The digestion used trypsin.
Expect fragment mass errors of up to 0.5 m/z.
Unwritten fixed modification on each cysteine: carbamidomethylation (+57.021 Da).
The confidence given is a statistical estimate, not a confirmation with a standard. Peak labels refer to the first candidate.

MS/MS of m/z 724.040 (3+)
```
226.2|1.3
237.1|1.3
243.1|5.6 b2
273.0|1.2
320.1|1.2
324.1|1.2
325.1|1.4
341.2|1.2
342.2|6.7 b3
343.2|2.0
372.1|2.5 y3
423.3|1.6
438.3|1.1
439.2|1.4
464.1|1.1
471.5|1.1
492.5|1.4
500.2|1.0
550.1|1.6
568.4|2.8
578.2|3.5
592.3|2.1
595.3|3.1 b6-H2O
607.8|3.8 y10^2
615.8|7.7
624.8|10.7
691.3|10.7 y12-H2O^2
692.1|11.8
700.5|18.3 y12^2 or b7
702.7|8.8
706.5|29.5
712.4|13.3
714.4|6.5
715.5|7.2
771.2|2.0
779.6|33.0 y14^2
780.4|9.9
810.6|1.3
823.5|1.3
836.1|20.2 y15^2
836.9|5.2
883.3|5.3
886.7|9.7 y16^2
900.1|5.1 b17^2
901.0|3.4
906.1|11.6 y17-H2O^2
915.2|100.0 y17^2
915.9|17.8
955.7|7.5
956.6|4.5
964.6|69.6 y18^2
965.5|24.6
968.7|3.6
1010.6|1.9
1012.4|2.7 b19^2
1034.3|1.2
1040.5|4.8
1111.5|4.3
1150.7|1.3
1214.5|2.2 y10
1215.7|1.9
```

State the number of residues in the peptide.
The peptide is 20 residues long.

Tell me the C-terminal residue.
Lysine (K).

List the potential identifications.
NQVGTISAGKPM[+15.9949]FSHQVPQK 0.99